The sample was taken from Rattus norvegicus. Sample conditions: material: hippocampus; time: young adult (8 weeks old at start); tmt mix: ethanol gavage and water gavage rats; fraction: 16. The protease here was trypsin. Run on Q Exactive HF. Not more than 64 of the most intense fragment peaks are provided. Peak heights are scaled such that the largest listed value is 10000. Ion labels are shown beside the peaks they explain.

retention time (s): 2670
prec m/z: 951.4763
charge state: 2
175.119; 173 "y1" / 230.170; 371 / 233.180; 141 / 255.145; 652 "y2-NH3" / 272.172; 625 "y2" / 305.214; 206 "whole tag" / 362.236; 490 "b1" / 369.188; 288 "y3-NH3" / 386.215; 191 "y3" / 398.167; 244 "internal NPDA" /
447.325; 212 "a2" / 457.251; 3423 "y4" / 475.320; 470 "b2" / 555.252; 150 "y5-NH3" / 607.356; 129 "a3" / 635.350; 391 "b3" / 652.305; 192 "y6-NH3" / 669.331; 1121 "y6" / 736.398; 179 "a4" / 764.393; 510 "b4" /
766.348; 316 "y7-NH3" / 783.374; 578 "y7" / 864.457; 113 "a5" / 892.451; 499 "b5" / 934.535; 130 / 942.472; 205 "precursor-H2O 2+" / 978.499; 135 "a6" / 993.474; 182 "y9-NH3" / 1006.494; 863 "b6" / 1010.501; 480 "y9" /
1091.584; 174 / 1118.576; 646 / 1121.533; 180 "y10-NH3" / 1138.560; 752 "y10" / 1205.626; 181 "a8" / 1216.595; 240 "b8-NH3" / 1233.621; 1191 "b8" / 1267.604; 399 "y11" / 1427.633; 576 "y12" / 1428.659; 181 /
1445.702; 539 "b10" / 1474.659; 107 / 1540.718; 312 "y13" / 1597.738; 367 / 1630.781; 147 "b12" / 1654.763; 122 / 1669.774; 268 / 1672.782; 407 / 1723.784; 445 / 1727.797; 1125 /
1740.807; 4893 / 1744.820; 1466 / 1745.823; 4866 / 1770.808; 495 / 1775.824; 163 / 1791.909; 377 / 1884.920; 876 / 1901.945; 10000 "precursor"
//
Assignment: [+304.2071]-GLC[+57.0215]EQNLNPDANPR
How sure: low
Close rivals: [+304.2071]-GIC[+57.0215]EQNLNPDANPR [low]